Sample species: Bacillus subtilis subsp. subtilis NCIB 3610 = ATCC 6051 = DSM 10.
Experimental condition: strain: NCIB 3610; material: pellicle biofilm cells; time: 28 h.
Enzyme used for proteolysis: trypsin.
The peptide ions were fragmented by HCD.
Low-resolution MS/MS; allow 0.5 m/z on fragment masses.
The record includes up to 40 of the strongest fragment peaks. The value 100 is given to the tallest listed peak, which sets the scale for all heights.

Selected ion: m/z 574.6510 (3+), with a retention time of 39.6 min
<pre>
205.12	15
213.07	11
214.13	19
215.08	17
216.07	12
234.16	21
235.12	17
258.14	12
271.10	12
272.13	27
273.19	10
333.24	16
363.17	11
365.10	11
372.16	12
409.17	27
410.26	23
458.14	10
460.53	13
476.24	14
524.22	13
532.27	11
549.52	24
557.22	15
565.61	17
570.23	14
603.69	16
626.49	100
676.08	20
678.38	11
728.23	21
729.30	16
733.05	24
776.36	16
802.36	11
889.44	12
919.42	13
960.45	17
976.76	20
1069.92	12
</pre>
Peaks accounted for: 234.16: y2; 333.24: y3; 776.36: y7; 889.44: y8; 960.45: y9; 549.52: y10 2+; 626.49: y12 2+; 676.08: y13 2+; 733.05: y14 2+; 258.14: b3; 372.16: b4
Ranking:
1) TGVNVPGHAIAC[+57.0215]IVVSK (confidence 0.99)
Mods: carbamidomethylation on C12
Cleavages seen: 9 of 16
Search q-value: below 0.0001
Protein's organism: Bacillus subtilis
Neutral mass: 1720.931 Da